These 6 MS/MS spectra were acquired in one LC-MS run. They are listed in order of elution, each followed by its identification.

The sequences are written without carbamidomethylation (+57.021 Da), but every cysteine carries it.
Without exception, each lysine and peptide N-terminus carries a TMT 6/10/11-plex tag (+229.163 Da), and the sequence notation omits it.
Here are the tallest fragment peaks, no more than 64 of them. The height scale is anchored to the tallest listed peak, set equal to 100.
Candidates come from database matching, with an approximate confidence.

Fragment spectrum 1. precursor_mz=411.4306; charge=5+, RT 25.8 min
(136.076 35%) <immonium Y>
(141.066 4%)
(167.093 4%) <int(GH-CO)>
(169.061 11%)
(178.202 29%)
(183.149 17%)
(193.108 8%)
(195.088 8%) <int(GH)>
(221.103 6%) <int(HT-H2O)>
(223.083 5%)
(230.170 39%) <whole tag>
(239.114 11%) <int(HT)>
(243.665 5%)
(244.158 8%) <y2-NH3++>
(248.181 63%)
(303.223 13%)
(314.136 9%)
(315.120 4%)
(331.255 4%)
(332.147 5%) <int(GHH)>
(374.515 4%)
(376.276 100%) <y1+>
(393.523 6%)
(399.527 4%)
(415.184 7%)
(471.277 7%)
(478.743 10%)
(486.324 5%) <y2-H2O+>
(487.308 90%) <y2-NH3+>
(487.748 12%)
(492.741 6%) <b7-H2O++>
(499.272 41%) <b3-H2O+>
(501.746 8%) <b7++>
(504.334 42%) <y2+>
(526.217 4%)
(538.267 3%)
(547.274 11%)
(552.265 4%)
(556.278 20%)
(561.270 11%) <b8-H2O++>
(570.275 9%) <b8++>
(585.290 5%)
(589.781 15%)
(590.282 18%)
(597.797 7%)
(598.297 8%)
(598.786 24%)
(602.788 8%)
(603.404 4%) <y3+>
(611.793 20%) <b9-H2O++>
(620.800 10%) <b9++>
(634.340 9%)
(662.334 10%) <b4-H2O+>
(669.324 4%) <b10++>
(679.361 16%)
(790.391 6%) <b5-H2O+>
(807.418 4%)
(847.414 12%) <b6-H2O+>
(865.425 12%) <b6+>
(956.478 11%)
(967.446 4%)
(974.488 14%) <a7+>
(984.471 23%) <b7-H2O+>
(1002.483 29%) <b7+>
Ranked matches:
* EGTYQGHHTPIVQK, probability 0.99

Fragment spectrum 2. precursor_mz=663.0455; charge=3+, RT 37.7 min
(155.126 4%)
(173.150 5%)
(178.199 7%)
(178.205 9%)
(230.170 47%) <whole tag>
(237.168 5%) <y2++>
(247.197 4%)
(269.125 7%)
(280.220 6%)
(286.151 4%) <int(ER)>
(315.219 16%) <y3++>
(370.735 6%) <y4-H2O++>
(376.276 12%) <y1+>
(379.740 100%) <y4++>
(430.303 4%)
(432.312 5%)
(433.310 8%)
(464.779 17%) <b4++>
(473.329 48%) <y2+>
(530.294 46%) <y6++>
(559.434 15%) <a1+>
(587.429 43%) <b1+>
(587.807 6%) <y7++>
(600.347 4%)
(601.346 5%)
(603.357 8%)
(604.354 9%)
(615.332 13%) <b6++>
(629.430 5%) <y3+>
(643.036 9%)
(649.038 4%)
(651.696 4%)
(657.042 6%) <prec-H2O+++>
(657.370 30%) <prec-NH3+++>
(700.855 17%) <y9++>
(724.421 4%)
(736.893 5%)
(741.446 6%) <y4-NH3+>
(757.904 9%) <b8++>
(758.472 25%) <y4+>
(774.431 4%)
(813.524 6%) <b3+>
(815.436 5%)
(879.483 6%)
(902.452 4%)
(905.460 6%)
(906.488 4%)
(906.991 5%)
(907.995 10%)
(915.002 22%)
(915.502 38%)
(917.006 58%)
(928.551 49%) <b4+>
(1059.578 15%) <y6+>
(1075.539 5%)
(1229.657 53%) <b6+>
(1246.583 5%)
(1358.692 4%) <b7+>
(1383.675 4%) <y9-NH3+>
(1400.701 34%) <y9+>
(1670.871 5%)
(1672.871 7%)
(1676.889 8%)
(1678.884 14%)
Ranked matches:
* KPEDWDERPK, probability 0.99

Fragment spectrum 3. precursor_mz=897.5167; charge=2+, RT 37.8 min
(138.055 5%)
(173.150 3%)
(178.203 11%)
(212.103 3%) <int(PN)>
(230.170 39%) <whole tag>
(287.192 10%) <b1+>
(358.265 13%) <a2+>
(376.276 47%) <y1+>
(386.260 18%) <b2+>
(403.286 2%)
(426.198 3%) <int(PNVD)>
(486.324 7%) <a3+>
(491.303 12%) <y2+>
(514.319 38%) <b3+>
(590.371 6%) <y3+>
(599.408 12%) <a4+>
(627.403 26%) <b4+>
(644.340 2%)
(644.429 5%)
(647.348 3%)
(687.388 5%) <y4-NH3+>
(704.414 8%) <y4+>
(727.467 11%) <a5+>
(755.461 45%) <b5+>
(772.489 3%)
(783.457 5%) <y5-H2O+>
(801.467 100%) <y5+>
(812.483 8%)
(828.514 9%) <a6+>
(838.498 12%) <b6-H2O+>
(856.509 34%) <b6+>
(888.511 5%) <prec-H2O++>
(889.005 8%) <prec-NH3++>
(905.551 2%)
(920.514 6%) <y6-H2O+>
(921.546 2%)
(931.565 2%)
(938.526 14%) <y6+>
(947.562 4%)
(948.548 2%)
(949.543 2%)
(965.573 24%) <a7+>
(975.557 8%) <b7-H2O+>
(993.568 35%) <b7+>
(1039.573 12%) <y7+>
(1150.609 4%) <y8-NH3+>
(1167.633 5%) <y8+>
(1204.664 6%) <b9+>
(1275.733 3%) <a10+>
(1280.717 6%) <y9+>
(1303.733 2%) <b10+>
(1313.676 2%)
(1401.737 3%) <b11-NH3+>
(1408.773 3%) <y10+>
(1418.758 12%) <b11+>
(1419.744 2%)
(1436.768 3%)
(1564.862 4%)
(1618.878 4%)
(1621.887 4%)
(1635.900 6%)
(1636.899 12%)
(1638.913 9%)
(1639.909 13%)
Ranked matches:
* GVQLQTHPNVDK, probability 0.99

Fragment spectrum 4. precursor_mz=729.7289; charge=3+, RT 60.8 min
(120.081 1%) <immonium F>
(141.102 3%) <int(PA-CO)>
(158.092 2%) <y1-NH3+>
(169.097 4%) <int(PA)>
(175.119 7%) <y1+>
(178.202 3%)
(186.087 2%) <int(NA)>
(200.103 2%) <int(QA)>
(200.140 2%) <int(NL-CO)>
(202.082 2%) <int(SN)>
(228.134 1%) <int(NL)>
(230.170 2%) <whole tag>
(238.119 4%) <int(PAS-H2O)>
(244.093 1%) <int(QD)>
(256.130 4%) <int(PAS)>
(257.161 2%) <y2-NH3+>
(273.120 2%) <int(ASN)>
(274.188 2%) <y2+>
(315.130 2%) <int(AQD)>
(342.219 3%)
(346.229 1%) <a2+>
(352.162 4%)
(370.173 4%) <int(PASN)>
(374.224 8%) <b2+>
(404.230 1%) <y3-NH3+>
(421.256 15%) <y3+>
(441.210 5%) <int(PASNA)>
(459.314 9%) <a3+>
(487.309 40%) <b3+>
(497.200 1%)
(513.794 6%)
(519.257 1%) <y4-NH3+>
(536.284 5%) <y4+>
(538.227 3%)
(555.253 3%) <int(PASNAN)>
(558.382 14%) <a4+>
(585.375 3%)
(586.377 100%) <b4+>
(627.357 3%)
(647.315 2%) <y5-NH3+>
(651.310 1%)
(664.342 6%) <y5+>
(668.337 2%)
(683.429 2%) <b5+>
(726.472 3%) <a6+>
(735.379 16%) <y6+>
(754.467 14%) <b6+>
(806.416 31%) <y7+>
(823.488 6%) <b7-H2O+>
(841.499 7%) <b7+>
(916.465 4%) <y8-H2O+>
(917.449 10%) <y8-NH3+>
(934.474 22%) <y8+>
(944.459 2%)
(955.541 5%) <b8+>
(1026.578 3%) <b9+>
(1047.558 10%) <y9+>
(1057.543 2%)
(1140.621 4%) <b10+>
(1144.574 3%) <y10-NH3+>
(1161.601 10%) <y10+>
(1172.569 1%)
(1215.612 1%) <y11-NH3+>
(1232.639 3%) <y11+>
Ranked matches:
* GSLVPASNANLQAAQDFVR, probability 0.99

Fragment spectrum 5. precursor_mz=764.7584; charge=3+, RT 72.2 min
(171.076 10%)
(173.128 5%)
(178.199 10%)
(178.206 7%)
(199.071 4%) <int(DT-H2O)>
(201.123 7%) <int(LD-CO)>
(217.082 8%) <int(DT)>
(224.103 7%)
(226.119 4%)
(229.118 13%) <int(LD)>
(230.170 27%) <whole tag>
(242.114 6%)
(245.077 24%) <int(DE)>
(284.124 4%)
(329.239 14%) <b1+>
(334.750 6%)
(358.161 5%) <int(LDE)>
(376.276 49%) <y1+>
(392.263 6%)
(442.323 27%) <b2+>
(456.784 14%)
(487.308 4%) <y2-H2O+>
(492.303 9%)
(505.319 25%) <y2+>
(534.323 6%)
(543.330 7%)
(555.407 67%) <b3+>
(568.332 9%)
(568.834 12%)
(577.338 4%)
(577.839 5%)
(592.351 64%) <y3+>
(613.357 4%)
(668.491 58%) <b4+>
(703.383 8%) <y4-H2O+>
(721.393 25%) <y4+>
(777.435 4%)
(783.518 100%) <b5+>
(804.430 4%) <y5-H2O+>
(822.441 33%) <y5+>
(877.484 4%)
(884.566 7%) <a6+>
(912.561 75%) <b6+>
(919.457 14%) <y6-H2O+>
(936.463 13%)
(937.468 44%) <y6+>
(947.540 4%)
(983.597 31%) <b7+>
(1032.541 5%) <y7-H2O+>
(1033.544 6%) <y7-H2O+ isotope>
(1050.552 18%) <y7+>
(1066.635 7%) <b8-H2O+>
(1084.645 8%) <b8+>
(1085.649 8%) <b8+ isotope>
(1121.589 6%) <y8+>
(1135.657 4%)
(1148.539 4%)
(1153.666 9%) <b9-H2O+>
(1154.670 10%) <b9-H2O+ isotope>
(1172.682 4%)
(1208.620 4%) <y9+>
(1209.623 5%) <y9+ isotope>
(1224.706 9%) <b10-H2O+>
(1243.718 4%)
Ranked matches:
* VLLLDEATSALDTESEK, probability 0.99

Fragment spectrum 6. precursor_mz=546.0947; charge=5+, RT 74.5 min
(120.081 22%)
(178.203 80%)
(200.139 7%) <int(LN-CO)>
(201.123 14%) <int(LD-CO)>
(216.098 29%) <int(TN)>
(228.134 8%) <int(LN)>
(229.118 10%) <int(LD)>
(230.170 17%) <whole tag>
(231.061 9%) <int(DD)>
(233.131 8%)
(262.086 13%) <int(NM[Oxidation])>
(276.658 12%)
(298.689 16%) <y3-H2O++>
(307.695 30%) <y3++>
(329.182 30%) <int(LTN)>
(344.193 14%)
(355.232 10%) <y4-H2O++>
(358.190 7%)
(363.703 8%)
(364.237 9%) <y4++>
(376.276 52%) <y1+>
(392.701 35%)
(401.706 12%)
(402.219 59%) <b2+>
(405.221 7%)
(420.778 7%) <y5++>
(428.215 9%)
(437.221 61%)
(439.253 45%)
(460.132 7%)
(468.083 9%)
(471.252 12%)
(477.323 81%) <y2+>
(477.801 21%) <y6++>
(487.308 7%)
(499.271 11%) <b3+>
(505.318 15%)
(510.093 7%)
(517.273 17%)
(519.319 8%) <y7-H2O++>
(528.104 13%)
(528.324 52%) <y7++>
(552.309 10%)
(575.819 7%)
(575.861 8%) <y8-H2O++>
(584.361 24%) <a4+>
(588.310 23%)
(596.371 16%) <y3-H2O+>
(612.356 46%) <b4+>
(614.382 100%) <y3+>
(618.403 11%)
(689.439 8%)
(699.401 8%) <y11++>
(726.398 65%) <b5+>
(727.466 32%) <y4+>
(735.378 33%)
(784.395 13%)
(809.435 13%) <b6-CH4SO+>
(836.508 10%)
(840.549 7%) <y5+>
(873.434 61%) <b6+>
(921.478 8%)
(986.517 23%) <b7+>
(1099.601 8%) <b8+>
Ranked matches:
* DGPLNM[Oxidation]ILDDGGDLTNLIHTK, probability 0.99

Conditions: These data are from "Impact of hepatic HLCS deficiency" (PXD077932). Species of origin: Mus musculus. Conditions of this sample: run type: fraction series; material: liver; genotype: Hlcs floxed; time: 24 h fasted; tmt mix: eGFP-injected control and iCre-injected Hlcs liver knockout; fraction: 3. Digest: trypsin. Run on Orbitrap Fusion Lumos, fragmented with HCD.